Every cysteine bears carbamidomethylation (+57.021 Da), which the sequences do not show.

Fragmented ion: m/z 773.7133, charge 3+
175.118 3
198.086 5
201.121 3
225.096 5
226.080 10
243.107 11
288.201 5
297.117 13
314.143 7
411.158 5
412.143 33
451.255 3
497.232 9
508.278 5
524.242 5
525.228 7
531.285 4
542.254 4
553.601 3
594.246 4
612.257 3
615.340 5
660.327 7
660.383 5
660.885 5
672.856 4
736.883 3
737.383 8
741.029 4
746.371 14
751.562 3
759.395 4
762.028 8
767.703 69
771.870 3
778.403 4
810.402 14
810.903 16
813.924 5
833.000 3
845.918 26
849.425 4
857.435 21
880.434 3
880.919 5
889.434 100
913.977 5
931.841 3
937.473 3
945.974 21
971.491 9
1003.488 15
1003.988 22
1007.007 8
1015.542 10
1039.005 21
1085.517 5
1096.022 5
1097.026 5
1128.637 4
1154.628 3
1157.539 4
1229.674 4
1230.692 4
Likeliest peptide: QNADISAM(ox)QDTINKLENELR
How sure: 0.99
PTMs: oxidation on M8
Chemical formula: C94H159N29O37S
Precursor mass error: +0.4 ppm
Intensity explained: 83%
Cleavages seen: 17 of 19
Protein's organism: Homo sapiens
Measured neutral mass: 2318.118 Da
Annotated peaks: 175.118 y1, 288.201 y2, 531.285 y4, 660.327 y5, 451.255 y7^2+, 1015.542 y8, 508.278 y8^2+, 1128.637 y9, 1229.674 y10, 615.340 y10^2+, 672.856 y11^2+, 736.883 y12^2+, 810.402 y13^2+, 845.918 y14^2+, 889.434 y15^2+, 945.974 y16^2+, 1003.488 y17^2+, 1039.005 y18^2+, 1096.022 y19^2+, 243.107 b2, 314.143 b3, 542.254 b5, 778.403 y13-CH4SO^2+, 813.924 y14-CH4SO^2+, 857.435 y15-CH4SO^2+, 880.434 y15-H2O^2+, 880.919 y15-NH3^2+, 913.977 y16-CH4SO^2+, 971.491 y17-CH4SO^2+, 1007.007 y18-CH4SO^2+, 225.096 b2-H2O, 226.080 b2-NH3, 297.117 b3-NH3, 411.158 b4-H2O, 412.143 b4-NH3, 524.242 b5-H2O, 525.228 b5-NH3, 612.257 b6-NH3, 767.703 p-H2O^3+, 201.121 int IS, 810.903 y13^2+ isotope, 1003.988 y17^2+ isotope

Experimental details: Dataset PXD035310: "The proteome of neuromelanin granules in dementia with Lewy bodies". The biological material was derived from Homo sapiens. Enzyme: trypsin. Fragmentation was carried out by HCD, with Orbitrap Fusion Lumos as the instrument.